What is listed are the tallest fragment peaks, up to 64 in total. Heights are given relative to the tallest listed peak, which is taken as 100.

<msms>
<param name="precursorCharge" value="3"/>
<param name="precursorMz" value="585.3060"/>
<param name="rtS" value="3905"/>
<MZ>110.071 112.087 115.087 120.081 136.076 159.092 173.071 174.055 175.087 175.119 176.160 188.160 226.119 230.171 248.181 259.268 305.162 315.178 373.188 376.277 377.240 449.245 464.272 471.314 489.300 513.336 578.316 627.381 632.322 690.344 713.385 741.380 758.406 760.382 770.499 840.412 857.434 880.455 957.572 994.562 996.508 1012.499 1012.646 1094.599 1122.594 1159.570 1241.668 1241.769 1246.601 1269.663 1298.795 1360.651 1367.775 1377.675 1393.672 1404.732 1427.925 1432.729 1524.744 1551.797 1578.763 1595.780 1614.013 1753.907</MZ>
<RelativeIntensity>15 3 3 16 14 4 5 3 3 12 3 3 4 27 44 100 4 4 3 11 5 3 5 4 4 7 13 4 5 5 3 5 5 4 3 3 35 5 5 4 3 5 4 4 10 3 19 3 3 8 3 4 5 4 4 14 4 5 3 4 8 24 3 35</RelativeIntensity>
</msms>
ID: [TMT6plex]-FSNYRPQFYFR
Estimated probability: 0.99
Chemical formula: C82[13C]4H117N20[15N]O19 | Theoretical neutral mass: 1752.8939 Da | Intensity explained: 47% | Species: Bacillus subtilis | Termini: one end was not made by the enzyme
What each peak is: 1753.907 = precursor; 857.434 = y6; 230.171 = intact tag; 1241.668 = a8; 120.081 = F immonium; 1404.732 = a9; 136.076 = Y immonium; 578.316 = b3; 175.119 = y1; 1122.594 = b7; 1269.663 = b8; 632.322 = y4; 741.380 = b4; 1432.729 = b9; 464.272 = b2; 377.240 = b1; 880.455 = b5-NH3; 1377.675 = y10; 1360.651 = y10-NH3; 760.382 = y5; 305.162 = y2-NH3; 1094.599 = a7; 713.385 = a4; 1159.570 = y8-NH3; 373.188 = int PQF; 840.412 = y6-NH3; 996.508 = y7-NH3; 112.087 = R-NH3 immonium; 449.245 = b5^2

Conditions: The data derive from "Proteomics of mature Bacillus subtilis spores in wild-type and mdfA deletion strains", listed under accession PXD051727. Sampled organism(s): Bacillus subtilis PY79. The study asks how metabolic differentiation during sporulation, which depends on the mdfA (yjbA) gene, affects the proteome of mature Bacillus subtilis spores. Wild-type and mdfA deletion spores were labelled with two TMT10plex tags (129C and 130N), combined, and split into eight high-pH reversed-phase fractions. Sample conditions: strain: PY79; material: mature spores; extract: high pH reversed-phase peptide fraction; fraction: 8. The proteins had been digested by trypsin. Instrument for these spectra: Orbitrap Fusion.